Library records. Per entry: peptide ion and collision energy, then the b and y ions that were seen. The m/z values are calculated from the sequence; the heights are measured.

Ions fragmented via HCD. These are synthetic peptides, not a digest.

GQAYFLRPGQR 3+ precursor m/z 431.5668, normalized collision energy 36
* 457.252 100 y4+
* 554.307 87 y9++
* 437.256 71 y7++
* 186.087 61 b2+
* 175.119 57 y1+
* 518.788 52 y8++
* 363.722 23 y6++
* 307.180 10 y5++
* 257.124 7 b3+
* 933.494 6 b8+
* 360.199 5 y3+
* 229.130 5 y4++
* 303.178 3 y2+

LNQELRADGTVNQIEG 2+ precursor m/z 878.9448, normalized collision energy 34
* 1197.622 100 b11+
* 1311.665 99 b12+
* 940.485 86 b8+
* 1098.554 86 b10+
* 720.365 59 b13++
* 754.421 52 b6+
* 356.193 51 b3+
* 1439.724 46 b13+
* 228.134 42 b2+
* 656.336 28 b12++
* 318.166 22 y3+
* 997.506 22 b9+
* 549.781 22 b10++
* 485.235 21 b4+
* 825.458 18 b7+
* 205.082 14 y2+
* 1272.654 12 y12+
* 1159.570 11 y11+
* 776.908 10 b14++
* 599.315 9 b11++
* 598.320 7 b5+
* 1401.697 6 y13+

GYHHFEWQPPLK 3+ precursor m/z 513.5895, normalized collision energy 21
* 454.302 100 y4+
* 543.233 83 b8++
* 659.838 62 y10++
* 386.164 59 b6++
* 768.440 30 y6+
* 479.204 24 b7++
* 260.197 23 y2+
* 771.321 18 b6+
* 147.113 14 y1+
* 384.724 14 y6++
* 321.643 13 b5++
* 582.361 12 y5+
* 522.779 11 y8++
* 957.400 10 b7+
* 1085.459 9 b8+
* 221.092 8 b2+
* 591.309 7 y9++
* 897.483 7 y7+
* 696.828 7 b11++
* 227.655 7 y4++
* 357.250 6 y3+
* 741.370 5 y11++
* 358.151 5 b3+

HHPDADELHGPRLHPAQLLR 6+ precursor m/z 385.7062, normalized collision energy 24
* 275.125 100 b2+
* 538.262 100 b14+++
* 288.203 99 y2+
* 401.287 88 y3+
* 529.346 66 y4+
* 175.119 43 y1+
* 337.138 38 b6++
* 349.221 36 y6++
* 244.106 34 b4++
* 401.659 25 b7++
* 600.383 14 y5+
* 465.609 14 y12+++
* 279.625 14 b5++
* 138.066 14 b2++
* 673.269 13 b6+
* 594.292 13 b16+++
* 492.576 12 b13+++
* 351.490 10 b9+++
* 802.311 10 b7+
* 806.890 9 b14++
* 570.613 8 b15+++
* 454.881 7 b12+++
* 738.361 7 b13++
* 201.147 7 y3++
* 558.242 6 b5+

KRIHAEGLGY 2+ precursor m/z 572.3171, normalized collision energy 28
* 453.269 100 b8++
* 481.780 67 b9++
* 239.103 25 y2+
* 735.426 22 b6+
* 905.532 19 b8+
* 396.727 19 b7++
* 535.346 18 b4+
* 606.383 13 b5+
* 792.448 12 b7+
* 182.081 12 y1+
* 962.553 9 b9+
* 609.288 5 y6+
* 285.203 5 b2+
* 409.208 5 y4+
* 368.217 5 b6++
* 352.187 4 y3+
* 538.251 4 y5+
* 746.347 4 y7+
* 398.287 3 b3+
* 859.431 3 y8+
* 1015.532 3 y9+
* 508.270 2 y9++
* 303.695 1 b5++

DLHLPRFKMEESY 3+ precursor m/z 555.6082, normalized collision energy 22
* 182.081 100 y1+
* 742.372 52 b12++
* 718.853 48 y11++
* 698.856 31 b11++
* 650.324 30 y10++
* 229.118 27 b2+
* 269.113 19 y2+
* 366.177 19 b3+
* 593.782 19 y9++
* 775.395 9 y12++
* 479.261 9 b4+
* 634.334 7 b10++

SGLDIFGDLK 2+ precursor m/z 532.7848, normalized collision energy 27
* 807.425 100 y7+
* 579.314 82 y5+
* 692.398 46 y6+
* 373.172 34 b4+
* 258.145 25 b3+
* 147.113 23 y1+
* 260.197 22 y2+
* 486.256 19 b5+
* 432.245 19 y4+
* 460.758 16 y8++
* 920.509 13 y8+
* 145.061 13 b2+

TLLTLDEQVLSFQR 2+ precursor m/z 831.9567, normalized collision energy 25
* 537.278 100 y4+
* 215.139 99 b2+
* 1121.559 62 y9+
* 650.362 55 y5+
* 1335.690 42 y11+
* 328.223 33 b3+
* 1234.643 32 y10+
* 429.271 30 b4+
* 450.246 28 y3+
* 749.430 27 y6+
* 877.489 22 y7+
* 1006.532 21 y8+
* 724.891 20 y12++
* 303.178 17 y2+
* 1448.774 15 y12+
* 1013.551 12 b9+
* 175.119 12 y1+
* 542.355 9 b5+
* 657.382 8 b6+
* 668.349 7 y11++
* 914.483 6 b8+
* 1126.635 5 b10+
* 786.424 4 b7+
* 617.825 4 y10++
* 1213.667 1 b11+
* 439.248 1 y7++
* 1488.794 1 b13+
* 561.283 1 y9++
* 1360.736 1 b12+
* 503.769 1 y8++

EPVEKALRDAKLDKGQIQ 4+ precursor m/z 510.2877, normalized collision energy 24
* 147.076 100 y1+
* 462.268 59 y12+++
* 462.269 59 b8++
* 631.358 26 b17+++
* 500.793 25 y9++
* 604.683 16 y16+++
* 619.349 12 b11++
* 571.660 11 y15+++
* 260.160 11 y2+
* 528.646 9 y14+++
* 401.227 8 y7++
* 573.336 6 y5+
* 688.362 5 y6+
* 550.977 5 b15+++
* 801.446 4 y7+
* 485.947 4 y13+++
* 519.783 3 b9++
* 593.664 3 b16+++
* 227.103 1 b2+

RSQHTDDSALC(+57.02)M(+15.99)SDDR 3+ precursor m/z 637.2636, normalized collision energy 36
* 464.199 100 b8++
* 420.683 88 b7++
* 175.119 71 y1+
* 290.146 68 y2+
* 799.271 60 y6+
* 363.170 51 b6++
* 499.718 48 b9++
* 998.429 44 b9+
* 509.258 42 b4+
* 492.200 37 y8++
* 492.205 37 y4+
* 639.240 35 y5+
* 372.199 34 b3+
* 840.359 33 b7+
* 305.656 31 b5++
* 912.355 23 y7+
* 725.333 23 b6+
* 400.139 22 y6++
* 1111.513 18 b10+
* 255.133 18 b4++
* 927.391 15 b8+
* 983.392 7 y8+

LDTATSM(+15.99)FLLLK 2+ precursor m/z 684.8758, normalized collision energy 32
* 968.549 100 y8+
* 229.118 79 b2+
* 867.501 56 y7+
* 147.113 38 y1+
* 330.166 38 b3+
* 1039.586 36 y9+
* 373.281 35 y3+
* 260.197 34 y2+
* 1140.633 28 y10+
* 1255.660 24 y11+
* 486.365 21 y4+
* 633.433 19 y5+
* 780.469 15 y6+
* 484.778 9 y8++
* 996.471 5 b9+
* 401.203 4 b4+
* 883.387 3 b8+
* 434.254 2 y7++

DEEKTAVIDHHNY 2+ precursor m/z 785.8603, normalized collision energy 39
* 245.077 100 b2+
* 433.183 96 y3+
* 570.242 39 y4+
* 603.262 24 b5+
* 374.119 22 b3+
* 296.124 19 y2+
* 968.458 11 y8+
* 798.353 11 y6+
* 1069.506 11 y9+
* 674.299 10 b6+
* 685.269 10 y5+
* 502.214 8 b4+
* 1138.537 7 b10+
* 897.421 7 y7+
* 773.368 6 b7+
* 182.081 6 y1+
* 387.187 5 b7++
* 1001.479 5 b9+
* 886.452 2 b8+
* 1197.601 2 y10+